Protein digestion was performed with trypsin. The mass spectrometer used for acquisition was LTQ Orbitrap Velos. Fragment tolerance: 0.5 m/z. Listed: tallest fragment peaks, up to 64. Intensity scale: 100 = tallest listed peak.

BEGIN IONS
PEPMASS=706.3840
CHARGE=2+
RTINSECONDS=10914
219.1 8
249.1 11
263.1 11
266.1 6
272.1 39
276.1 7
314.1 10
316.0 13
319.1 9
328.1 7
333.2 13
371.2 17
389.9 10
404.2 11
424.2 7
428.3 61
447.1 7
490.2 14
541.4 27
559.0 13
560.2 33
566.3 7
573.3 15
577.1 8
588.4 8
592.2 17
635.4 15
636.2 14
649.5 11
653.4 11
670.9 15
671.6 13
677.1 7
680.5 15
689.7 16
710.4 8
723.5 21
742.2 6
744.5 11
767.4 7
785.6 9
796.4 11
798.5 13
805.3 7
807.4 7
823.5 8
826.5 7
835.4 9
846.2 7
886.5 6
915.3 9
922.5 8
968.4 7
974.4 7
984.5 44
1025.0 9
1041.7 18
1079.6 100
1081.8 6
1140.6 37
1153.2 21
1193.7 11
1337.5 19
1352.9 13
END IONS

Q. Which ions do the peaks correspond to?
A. y2 +PR at 272.1 | y3 +V at 371.2 | y4 +G at 428.3 | y5 +I at 541.4 | y7 +FF at 835.4 | y9 +PF at 1079.6 | y10 +N at 1193.7 | y11^2 +F at 670.9 | b2 +AF at 219.1 | b3 +N at 333.2 | b8 at 984.5 | b10 +GV at 1140.6 | b3-NH3 at 316.0 | b5-NH3 at 560.2

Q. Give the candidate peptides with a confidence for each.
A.
  AFNPFFFIGVPR | high, 99%

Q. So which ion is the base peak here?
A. The peak at m/z 1079.6 is y9: the last 9 residues (PFFFIGVPR), charge 1+.

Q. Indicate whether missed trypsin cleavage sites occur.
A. The peptide contains none.